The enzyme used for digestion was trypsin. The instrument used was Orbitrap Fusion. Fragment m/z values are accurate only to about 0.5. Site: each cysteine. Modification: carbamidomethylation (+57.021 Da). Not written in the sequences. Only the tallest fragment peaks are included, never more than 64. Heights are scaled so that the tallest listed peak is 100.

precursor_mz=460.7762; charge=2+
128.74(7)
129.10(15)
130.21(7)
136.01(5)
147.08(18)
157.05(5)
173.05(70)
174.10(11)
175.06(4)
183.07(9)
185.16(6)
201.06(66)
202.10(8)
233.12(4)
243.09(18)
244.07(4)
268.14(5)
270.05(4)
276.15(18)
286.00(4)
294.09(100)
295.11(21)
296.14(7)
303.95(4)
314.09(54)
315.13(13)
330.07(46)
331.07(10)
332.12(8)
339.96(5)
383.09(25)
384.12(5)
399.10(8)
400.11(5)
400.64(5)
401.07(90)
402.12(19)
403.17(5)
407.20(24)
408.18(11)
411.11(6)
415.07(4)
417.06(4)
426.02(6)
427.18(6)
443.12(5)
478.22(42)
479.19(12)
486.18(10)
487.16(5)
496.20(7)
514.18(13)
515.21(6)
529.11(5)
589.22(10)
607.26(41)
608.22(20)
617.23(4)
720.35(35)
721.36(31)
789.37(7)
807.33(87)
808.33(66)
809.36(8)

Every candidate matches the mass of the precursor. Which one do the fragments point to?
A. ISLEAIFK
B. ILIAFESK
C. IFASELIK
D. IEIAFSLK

Answer: A

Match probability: 0.99
Identified fragments:
  129.10 y1-H2O
  147.08 y1
  173.05 a2
  183.07 b2-H2O
  201.06 b2
  276.15 y2-H2O
  294.09 y2
  314.09 b3
  407.20 y3
  443.12 b4
  478.22 y4
  479.19 y4 M+1
  486.18 a5
  496.20 b5-H2O
  514.18 b5
  515.21 b5 M+1
  589.22 y5-H2O
  607.26 y5
  608.22 y5 M+1
  720.35 y6
  789.37 y7-H2O
  807.33 y7